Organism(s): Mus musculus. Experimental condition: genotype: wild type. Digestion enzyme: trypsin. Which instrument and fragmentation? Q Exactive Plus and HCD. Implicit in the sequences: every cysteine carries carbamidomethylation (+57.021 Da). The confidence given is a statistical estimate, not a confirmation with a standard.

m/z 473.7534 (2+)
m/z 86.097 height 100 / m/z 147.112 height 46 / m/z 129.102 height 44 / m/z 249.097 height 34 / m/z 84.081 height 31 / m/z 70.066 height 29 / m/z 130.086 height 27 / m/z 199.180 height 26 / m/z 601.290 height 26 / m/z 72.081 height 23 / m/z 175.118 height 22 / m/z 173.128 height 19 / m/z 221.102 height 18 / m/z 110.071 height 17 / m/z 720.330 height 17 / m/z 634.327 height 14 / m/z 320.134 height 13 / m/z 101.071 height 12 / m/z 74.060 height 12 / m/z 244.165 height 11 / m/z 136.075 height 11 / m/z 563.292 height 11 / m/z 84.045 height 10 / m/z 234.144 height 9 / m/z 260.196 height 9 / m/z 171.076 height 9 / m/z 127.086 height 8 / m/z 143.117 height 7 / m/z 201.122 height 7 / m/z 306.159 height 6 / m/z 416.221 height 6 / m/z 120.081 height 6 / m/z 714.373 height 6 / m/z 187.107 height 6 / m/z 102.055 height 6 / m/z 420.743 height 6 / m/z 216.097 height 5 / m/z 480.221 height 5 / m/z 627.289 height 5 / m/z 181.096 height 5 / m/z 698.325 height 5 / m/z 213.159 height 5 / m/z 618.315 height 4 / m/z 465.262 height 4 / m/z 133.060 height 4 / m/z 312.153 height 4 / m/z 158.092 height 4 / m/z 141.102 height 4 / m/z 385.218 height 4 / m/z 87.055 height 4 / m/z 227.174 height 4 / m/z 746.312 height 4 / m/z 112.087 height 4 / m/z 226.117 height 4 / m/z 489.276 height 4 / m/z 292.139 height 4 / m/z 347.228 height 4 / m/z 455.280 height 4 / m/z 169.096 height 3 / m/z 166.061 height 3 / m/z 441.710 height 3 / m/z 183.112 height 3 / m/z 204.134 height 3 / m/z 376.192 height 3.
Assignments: no ion series assigned
Top hit: not identified
Measured neutral mass: 945.492 Da